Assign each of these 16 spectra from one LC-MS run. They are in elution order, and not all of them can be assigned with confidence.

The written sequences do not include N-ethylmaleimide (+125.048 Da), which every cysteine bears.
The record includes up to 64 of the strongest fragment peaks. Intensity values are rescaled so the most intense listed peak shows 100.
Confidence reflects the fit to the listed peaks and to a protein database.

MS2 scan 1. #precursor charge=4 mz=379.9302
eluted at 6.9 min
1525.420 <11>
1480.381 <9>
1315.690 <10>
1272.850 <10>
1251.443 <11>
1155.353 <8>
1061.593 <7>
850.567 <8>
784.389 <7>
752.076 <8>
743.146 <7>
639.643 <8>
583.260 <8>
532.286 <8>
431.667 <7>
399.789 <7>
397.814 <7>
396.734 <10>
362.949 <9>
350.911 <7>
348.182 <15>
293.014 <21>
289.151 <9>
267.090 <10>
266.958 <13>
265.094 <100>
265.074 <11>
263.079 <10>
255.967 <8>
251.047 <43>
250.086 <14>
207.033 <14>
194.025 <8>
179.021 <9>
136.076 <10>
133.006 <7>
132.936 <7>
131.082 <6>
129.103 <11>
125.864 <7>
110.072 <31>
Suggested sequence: no reliable match

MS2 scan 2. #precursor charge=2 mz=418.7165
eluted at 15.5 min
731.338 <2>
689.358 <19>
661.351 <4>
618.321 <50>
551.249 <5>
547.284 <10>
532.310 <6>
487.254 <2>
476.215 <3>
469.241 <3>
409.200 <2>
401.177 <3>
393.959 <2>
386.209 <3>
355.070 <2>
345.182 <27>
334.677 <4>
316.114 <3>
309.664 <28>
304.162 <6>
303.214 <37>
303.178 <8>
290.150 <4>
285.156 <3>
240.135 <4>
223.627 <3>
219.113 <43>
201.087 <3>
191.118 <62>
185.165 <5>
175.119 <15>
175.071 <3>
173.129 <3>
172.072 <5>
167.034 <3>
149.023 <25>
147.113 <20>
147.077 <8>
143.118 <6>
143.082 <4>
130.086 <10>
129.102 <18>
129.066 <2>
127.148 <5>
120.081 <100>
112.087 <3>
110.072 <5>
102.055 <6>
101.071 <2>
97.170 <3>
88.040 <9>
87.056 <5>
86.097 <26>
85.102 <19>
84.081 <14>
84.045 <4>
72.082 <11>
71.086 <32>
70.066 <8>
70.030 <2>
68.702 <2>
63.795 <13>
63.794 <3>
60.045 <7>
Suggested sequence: FAAEDKR - 45%
Explained peaks: [(84.05, "Imm-E-18"), (84.08, "Imm-K-17"), (88.04, "Imm-D"), (102.06, "Imm-E"), (112.09, "Imm-R-17"), (120.08, "Imm-F"), (143.08, "internal AA"), (175.12, "y1"), (191.12, "a2"), (201.09, "internal AE"), (219.11, "b2"), (290.15, "b3"), (303.21, "y2"), (309.66, "y5^2"), (316.11, "internal AED"), (345.18, "y6^2"), (547.28, "y4"), (618.32, "y5"), (689.36, "y6")]

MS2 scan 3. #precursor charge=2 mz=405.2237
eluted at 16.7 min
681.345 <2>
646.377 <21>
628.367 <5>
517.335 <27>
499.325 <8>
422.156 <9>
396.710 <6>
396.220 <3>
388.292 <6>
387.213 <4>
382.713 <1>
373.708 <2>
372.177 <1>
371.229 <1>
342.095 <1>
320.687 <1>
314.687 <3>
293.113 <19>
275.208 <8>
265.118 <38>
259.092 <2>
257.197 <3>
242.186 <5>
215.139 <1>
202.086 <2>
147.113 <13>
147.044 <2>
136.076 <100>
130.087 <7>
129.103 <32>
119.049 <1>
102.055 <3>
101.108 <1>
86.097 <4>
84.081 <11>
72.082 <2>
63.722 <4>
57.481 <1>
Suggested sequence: YESGLIK - 30%; YESILGK - 20%
Explained peaks for the first candidate: [(84.08, "Imm-K-17"), (86.10, "Imm-L/I"), (101.11, "Imm-K"), (102.06, "Imm-E"), (129.10, "y1-18"), (130.09, "y1-17"), (136.08, "Imm-Y"), (147.11, "y1"), (242.19, "y2-18"), (265.12, "a2"), (293.11, "b2"), (314.69, "y6-18^2"), (371.23, "internal SGLI"), (396.22, "p-18^2"), (396.71, "p-17^2"), (499.33, "y5-18"), (517.34, "y5"), (628.37, "y6-18"), (646.38, "y6")]

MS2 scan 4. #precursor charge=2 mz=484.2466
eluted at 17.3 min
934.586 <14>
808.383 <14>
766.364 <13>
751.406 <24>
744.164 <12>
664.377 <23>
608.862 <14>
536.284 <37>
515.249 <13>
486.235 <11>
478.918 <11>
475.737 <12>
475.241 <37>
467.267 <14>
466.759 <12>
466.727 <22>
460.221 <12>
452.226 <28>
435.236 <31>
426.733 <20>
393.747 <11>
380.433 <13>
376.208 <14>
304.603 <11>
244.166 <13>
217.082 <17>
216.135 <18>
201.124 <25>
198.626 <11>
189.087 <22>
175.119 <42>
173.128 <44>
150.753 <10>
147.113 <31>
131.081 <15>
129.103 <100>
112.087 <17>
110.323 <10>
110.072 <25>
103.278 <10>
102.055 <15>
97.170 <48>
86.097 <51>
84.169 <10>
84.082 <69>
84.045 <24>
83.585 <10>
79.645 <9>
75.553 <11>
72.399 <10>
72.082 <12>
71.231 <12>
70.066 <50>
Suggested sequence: DTSKTPYR - 95%
Explained peaks: [(70.07, "Imm-P"), (84.08, "Imm-K-17"), (112.09, "Imm-R-17"), (175.12, "y1"), (189.09, "a2"), (217.08, "b2"), (376.21, "y6^2"), (426.73, "y7^2"), (435.24, "y3"), (475.24, "p-18^2"), (475.74, "p-17^2"), (515.25, "b5-18"), (536.28, "y4"), (664.38, "y5"), (751.41, "y6")]

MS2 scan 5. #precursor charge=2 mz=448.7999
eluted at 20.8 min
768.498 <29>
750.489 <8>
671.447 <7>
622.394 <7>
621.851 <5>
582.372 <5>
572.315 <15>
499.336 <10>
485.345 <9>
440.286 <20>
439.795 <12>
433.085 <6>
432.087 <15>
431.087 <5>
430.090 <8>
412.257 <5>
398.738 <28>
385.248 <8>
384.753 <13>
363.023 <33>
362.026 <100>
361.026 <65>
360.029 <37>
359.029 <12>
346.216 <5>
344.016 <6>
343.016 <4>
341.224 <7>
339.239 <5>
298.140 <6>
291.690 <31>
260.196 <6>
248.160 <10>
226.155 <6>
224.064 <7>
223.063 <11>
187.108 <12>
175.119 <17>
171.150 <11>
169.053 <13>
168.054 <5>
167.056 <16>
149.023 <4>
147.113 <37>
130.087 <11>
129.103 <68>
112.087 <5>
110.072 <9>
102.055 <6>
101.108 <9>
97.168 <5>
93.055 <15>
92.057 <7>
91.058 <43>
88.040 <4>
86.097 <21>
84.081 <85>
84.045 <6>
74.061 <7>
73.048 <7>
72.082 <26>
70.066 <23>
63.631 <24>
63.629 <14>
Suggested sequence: KPSVPLKK - 60%
Explained peaks: [(70.07, "Imm-P"), (72.08, "Imm-V"), (84.08, "Imm-K-17"), (86.10, "Imm-L/I"), (101.11, "a1"), (129.10, "y1-18"), (130.09, "y1-17"), (147.11, "y1"), (226.16, "b2"), (339.24, "internal PLK"), (384.75, "y7^2"), (412.26, "b4"), (439.80, "p-18^2"), (440.29, "p-17^2"), (485.35, "y4"), (622.39, "b6"), (671.45, "y6"), (750.49, "b7"), (768.50, "y7")]

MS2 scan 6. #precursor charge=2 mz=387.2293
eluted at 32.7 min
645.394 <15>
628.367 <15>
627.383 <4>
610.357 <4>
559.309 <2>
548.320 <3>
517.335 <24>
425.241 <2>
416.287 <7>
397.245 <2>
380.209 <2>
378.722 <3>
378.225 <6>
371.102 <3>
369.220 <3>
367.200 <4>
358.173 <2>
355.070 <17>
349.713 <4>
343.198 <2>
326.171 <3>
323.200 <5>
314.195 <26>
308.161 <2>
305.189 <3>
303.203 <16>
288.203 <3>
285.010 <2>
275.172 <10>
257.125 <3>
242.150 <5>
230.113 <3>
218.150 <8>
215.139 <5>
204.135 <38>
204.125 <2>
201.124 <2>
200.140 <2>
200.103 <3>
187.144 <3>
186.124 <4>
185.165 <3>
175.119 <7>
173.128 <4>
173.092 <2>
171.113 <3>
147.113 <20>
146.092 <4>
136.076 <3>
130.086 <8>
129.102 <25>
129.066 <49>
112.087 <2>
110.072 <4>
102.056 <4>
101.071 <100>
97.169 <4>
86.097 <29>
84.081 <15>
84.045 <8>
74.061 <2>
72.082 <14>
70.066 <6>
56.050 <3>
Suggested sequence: none found

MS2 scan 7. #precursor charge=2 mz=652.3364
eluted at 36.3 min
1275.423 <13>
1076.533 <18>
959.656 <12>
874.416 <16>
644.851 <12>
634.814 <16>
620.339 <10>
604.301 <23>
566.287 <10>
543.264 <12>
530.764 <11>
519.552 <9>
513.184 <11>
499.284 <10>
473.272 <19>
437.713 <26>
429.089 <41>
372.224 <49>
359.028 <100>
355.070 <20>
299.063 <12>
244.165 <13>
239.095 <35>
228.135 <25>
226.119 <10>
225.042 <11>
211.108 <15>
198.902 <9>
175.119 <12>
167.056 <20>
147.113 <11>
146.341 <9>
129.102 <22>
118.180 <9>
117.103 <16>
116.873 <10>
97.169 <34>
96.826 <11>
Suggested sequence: VQQM(ox)QSITPQK - 80%
Explained peaks: [(129.10, "y1-18"), (147.11, "y1"), (211.11, "b2-17"), (228.14, "b2"), (372.22, "y3"), (473.27, "y4"), (620.34, "p-64^2"), (1076.53, "y9")]

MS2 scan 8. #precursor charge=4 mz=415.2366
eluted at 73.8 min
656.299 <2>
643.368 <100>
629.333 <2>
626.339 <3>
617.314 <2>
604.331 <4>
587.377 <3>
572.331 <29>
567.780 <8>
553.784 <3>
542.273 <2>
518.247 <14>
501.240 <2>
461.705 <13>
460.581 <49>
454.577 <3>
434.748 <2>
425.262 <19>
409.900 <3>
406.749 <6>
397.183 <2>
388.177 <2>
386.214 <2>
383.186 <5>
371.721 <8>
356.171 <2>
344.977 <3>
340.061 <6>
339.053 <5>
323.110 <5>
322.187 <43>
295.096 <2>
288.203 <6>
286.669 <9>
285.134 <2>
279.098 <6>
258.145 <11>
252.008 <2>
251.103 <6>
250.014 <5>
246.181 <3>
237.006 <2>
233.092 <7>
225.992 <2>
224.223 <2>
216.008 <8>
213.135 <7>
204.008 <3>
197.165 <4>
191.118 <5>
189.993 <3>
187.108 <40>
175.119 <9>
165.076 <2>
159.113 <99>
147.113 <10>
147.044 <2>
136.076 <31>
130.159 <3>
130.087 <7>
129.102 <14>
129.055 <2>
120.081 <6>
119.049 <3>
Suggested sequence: no confident match

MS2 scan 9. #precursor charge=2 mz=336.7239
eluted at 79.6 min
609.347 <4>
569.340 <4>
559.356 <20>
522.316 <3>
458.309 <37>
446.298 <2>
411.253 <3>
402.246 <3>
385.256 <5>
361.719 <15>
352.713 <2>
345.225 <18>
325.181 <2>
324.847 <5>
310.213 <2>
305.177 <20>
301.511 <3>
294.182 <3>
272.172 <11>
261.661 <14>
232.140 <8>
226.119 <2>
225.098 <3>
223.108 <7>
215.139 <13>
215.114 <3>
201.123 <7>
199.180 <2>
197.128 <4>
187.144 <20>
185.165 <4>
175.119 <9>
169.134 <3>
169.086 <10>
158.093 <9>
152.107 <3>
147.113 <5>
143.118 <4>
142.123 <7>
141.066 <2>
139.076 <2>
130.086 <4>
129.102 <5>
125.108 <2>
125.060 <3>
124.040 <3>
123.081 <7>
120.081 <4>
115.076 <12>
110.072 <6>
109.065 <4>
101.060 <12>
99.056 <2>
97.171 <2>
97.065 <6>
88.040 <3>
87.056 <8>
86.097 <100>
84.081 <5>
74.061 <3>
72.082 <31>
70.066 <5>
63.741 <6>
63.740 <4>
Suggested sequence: no peptide assigned

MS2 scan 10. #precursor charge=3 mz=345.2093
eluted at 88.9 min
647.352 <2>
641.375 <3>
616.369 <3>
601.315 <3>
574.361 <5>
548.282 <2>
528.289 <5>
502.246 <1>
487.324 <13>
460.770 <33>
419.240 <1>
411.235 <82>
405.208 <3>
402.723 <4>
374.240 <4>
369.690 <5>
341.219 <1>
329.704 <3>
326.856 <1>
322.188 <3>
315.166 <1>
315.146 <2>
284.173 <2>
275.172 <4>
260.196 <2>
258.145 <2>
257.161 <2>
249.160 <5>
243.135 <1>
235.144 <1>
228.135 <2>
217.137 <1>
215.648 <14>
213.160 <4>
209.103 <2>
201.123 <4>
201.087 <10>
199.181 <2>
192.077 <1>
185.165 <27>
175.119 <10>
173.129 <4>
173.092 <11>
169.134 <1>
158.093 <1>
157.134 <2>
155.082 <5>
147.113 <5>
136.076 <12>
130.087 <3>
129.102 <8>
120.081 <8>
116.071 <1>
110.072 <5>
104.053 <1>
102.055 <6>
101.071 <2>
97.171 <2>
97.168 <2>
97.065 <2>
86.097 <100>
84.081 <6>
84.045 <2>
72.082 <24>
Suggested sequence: LVYLDRVR - 85%
Explained peaks: [(72.08, "Imm-V"), (86.10, "Imm-L/I"), (136.08, "Imm-Y"), (158.09, "y1-17"), (175.12, "y1"), (185.17, "a2"), (213.16, "b2"), (215.65, "y3^2"), (257.16, "y2-17"), (329.70, "y5^2"), (402.72, "y6-17^2"), (411.24, "y6^2"), (460.77, "y7^2"), (528.29, "y4-17"), (548.28, "internal YLDR"), (641.38, "y5-17")]

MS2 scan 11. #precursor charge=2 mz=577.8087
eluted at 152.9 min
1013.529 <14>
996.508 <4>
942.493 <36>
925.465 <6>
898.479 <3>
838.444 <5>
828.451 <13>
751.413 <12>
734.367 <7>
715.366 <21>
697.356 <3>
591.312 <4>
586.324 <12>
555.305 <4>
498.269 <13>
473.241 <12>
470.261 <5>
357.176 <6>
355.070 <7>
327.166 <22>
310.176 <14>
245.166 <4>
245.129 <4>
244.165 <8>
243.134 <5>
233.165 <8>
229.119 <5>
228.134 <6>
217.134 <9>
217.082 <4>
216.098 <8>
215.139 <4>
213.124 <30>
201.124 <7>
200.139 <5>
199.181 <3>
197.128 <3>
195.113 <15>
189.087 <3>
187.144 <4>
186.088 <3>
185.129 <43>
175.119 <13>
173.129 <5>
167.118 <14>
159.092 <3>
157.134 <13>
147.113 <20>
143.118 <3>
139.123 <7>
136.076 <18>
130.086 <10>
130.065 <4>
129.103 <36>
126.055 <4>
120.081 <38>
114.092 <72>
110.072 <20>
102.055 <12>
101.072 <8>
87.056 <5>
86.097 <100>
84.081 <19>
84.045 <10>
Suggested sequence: none found

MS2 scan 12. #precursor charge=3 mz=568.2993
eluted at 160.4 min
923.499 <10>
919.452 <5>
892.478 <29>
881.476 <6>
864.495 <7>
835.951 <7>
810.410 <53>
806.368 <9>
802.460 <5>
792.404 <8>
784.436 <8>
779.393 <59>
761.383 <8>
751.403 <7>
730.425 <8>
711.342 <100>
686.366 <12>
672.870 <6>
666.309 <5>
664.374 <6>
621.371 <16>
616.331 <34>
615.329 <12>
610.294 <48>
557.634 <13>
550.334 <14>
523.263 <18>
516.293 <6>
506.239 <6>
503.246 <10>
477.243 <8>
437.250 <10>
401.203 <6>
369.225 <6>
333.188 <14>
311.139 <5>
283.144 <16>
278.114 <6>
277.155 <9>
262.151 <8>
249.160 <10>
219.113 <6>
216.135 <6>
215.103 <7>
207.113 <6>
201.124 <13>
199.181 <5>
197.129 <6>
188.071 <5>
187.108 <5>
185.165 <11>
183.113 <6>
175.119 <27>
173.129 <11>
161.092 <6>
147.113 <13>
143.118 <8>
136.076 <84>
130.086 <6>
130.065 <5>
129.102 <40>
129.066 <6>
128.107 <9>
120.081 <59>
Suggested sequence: KDFQTADLYALYVR - 90%
Explained peaks: [(120.08, "Imm-F"), (136.08, "Imm-Y"), (175.12, "y1"), (216.14, "a2"), (401.20, "internal TADL"), (437.25, "y3"), (550.33, "y4"), (621.37, "y5"), (784.44, "y6"), (806.37, "b7"), (919.45, "b8")]

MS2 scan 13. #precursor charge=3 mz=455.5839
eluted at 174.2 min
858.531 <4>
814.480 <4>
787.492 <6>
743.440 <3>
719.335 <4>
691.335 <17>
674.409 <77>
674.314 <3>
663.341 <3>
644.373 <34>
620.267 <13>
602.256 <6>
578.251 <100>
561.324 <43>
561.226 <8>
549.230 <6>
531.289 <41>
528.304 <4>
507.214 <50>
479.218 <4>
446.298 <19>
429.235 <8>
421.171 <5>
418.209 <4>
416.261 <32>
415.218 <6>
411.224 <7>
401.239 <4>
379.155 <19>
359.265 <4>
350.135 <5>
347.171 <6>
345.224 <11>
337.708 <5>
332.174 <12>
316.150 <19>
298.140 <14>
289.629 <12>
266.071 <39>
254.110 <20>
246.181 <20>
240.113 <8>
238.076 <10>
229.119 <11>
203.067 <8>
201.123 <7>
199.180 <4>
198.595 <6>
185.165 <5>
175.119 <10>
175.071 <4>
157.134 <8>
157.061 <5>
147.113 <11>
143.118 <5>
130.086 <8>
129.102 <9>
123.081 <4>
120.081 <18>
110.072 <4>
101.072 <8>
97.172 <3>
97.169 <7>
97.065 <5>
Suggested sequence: no peptide assigned
Seems to contain ions of: SDFAQAVIDAGLR, 3+, precursor 454.91. Ions: y1 175.12, b2 203.07, y3 345.22, b3 350.14, y4 416.26, b4 421.17, y5 531.29, b5 549.23, b6 620.27, y6 644.37, b7 719.34, y7 743.44, y8 814.48

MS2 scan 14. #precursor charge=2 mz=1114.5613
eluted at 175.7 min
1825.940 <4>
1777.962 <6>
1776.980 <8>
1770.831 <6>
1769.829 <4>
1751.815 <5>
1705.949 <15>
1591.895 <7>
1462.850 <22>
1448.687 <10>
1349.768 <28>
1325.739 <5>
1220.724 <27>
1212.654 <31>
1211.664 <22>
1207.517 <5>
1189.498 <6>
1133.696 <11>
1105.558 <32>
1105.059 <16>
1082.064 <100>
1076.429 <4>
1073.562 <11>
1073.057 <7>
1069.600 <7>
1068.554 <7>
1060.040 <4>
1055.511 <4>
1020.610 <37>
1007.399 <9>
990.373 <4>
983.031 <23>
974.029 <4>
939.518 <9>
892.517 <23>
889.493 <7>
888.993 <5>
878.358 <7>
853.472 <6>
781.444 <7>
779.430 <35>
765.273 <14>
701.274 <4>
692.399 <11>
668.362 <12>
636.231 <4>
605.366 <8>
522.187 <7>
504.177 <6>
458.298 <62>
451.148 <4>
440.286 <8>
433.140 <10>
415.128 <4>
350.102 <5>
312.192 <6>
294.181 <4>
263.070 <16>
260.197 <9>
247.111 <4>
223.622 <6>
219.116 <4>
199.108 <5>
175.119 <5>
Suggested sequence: unassigned

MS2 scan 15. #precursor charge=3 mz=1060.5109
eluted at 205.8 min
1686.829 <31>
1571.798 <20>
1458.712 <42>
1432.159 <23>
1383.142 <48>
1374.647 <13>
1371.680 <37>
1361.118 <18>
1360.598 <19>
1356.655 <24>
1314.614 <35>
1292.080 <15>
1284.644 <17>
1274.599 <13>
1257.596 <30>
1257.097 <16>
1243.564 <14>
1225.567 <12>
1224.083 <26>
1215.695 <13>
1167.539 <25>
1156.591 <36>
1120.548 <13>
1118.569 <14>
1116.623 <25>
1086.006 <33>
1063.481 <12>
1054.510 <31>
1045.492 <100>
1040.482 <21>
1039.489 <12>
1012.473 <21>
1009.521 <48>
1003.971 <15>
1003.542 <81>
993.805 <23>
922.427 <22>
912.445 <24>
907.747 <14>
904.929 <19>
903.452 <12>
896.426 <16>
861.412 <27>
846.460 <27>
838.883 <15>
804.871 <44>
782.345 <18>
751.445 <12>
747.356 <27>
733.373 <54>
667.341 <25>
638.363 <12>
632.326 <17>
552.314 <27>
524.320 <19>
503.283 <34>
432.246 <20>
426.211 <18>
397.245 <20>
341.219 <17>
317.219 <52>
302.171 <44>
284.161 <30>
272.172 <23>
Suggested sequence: unassigned

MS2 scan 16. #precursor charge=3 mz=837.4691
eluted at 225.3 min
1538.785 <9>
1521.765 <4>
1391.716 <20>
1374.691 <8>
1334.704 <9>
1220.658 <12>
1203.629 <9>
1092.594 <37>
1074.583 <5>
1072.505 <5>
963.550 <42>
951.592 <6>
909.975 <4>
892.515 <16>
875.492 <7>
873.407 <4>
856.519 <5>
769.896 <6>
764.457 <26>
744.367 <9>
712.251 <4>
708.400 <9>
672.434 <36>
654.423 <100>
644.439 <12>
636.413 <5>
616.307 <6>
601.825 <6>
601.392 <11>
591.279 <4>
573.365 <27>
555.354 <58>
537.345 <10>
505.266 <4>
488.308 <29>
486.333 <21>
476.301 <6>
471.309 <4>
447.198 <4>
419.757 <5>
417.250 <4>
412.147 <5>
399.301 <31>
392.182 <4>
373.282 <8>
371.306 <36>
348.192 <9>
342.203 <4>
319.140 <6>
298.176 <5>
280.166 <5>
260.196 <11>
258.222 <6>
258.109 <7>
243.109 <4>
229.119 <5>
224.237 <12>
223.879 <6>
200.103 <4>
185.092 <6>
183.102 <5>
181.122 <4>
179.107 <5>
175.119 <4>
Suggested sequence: not identified

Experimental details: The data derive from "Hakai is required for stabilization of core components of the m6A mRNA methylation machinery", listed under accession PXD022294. This sample is of Drosophila melanogaster origin. Sample conditions: strain: S2R+; material: cells; genotype: control knockdown (lacZ dsRNA). Proteolysis was carried out with trypsin. Fragmentation by HCD; spectra measured on Q Exactive Plus.